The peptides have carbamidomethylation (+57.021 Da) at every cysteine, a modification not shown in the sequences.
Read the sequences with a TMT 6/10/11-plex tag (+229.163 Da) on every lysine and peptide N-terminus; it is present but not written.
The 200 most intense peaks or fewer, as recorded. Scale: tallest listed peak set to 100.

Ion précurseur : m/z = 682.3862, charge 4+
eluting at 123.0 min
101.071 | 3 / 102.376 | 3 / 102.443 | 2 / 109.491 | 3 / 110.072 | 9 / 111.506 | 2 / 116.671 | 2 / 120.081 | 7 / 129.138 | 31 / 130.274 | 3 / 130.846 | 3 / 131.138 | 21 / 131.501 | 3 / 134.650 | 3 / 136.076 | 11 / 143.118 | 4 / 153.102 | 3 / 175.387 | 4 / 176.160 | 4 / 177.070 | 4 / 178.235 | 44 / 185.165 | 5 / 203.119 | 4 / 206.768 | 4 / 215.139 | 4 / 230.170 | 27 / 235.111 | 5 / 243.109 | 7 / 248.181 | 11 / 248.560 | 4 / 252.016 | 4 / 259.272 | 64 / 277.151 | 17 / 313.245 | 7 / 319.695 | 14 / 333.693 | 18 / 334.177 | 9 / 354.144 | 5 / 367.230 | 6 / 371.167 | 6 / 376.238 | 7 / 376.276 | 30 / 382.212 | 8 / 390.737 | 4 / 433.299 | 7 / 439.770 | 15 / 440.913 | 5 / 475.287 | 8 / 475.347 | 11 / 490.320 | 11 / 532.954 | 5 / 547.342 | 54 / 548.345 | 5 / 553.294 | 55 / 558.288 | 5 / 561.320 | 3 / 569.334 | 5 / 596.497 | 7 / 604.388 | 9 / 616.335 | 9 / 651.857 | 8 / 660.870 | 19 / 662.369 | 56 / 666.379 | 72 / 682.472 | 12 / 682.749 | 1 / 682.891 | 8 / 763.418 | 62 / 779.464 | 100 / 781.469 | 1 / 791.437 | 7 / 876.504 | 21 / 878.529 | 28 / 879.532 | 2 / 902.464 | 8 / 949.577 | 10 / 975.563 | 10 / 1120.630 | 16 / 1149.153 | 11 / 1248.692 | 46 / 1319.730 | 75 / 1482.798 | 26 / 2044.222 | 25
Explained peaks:
| m/z | ion |
|---|---|
| 376.28 | y1 |
| 490.32 | y2 |
| 547.34 | y3 |
| 662.37 | y4 |
| 763.42 | y5 |
| 382.21 | y5++ |
| 876.50 | y6 |
| 975.56 | y7 |
| 367.23 | b1 |
| 553.29 | b3 |
| 277.15 | b3++ |
| 666.38 | b4 |
| 333.69 | b4++ |
| 779.46 | b5 |
| 878.53 | b6 |
| 439.77 | b6++ |
| 949.58 | b7 |
| 475.29 | b7++ |
| 1120.63 | b9 |
| 1248.69 | b10 |
| 1319.73 | b11 |
| 1482.80 | b12 |
| 791.44 | b13++ |
| 616.34 | b10-NH3++ |
| 651.86 | b11-NH3++ |
| 215.14 | internal LT |
| 243.11 | internal NQ |
| 334.18 | internal AYV |
| 371.17 | internal AGNQ |
| 101.07 | imm. Q |
| 110.07 | imm. H |
| 136.08 | imm. Y |
| 230.17 | intact tag |
| 129.14 | tag reporter |
| 131.14 | tag reporter |
| 548.35 | y3 isotope |
| 879.53 | b6 isotope |
Match: HADIIVAGNQAYVAVVLTN[+0.9840]GNK [0.99]
Modifications: deamidation on N19 | Precursor mass error: -0.4 ppm | Bonds covered: 18 of 21 | Source protein: Probable spore germination lipoprotein YhcN (yhcN, P54598) | Taxon: Bacillus subtilis | Measured neutral mass: 2725.516 Da

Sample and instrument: The specimen is from Bacillus subtilis PY79. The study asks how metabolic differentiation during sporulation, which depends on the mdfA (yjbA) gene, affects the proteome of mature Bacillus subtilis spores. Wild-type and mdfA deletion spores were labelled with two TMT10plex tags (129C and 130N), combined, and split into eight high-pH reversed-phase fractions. The protease used was trypsin. Spectra were acquired on Orbitrap Fusion.